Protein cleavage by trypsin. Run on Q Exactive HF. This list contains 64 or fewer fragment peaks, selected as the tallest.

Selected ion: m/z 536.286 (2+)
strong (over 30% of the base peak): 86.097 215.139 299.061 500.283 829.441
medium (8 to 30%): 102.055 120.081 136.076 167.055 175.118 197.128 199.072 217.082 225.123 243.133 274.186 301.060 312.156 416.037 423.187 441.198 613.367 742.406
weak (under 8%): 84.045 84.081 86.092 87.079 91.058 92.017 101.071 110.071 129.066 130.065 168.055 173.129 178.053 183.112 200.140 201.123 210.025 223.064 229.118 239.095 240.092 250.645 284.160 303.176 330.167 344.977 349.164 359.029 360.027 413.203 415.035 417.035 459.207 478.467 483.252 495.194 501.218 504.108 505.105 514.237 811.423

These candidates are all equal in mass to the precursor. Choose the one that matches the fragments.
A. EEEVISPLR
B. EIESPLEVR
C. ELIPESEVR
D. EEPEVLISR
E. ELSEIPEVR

E. Counting the matched b and y ions gives 1 for A, 6 for B, 4 for C, 1 for D and 10 for E.

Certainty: 99%
Peak annotations: 84.045 is imm(E-H2O) | 86.097 is imm(L/I) | 102.055 is a1 | 173.129 is LS-CO internal | 175.118 is y1 | 183.112 is LS-H2O internal | 199.072 is SE-H2O internal | 201.123 is LS internal | 215.139 is a2 | 217.082 is SE internal | 225.123 is b2-H2O | 229.118 is EV internal | 243.133 is b2 | 250.645 is y4^2 | 274.186 is y2 | 312.156 is b3-H2O | 330.167 is b3 | 441.198 is b4-H2O | 459.207 is b4 | 483.252 is y4-NH3 | 500.283 is y4 | 613.367 is y5 | 742.406 is y6 | 811.423 is y7-H2O | 829.441 is y7